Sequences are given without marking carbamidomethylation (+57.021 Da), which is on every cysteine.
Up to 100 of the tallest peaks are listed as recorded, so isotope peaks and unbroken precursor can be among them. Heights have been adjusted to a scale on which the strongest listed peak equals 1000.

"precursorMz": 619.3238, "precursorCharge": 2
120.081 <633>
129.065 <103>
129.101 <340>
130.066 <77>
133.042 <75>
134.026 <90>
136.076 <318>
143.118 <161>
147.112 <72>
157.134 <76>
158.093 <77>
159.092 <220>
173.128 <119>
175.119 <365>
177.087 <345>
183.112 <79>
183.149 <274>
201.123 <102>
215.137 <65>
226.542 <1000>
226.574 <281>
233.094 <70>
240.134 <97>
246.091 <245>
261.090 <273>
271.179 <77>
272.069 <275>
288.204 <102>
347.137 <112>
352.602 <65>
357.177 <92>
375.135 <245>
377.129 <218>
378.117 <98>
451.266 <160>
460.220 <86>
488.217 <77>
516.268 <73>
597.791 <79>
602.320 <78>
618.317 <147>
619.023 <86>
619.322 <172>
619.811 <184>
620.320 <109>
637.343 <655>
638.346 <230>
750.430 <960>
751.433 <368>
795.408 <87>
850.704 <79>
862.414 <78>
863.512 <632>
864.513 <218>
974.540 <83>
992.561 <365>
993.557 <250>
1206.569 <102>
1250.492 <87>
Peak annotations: 136.076 -> imm. Y | 158.093 -> y1-NH3 | 159.092 -> imm. W | 175.119 -> y1 | 233.094 -> internal-ME-CO | 246.091 -> b3 | 261.090 -> internal-ME | 271.179 -> y2-NH3 | 288.204 -> y2 | 347.137 -> a4 | 375.135 -> b4 | 451.266 -> y3 | 460.220 -> a5 | 488.217 -> b5 | 619.322 -> parent++ | 637.343 -> y4 | 638.346 -> y4 13C | 750.430 -> y5 | 751.433 -> y5 13C | 863.512 -> y6 | 864.513 -> y6 13C | 974.540 -> y7-H2O | 992.561 -> y7 | 993.557 -> y7 13C
First choice: GGMEIIWYLR
Estimated confidence: 99%
Chemical formula: C58H88N14O14S
Calculated monoisotopic mass: 1236.6325 Da
Precursor mass error: +0.4 ppm
Matched intensity: 52%
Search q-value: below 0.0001
Source protein: ABC-type dipeptide transport system, periplasmic component (Ferpe_1837, H9UEE5)
Residues: 96-105
Protein's organism: Fervidobacterium pennivorans
Specificity: one end was not made by the enzyme
Order taken from the database: G1-M3

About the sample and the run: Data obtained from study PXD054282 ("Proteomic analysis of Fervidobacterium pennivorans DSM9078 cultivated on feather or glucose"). Species of origin: Fervidobacterium pennivorans DSM 9078. Sample details: strain: DSM 9078; genome: CP003260. Protein digestion was performed with trypsin. Mass spectrometer used: Orbitrap Exploris 480.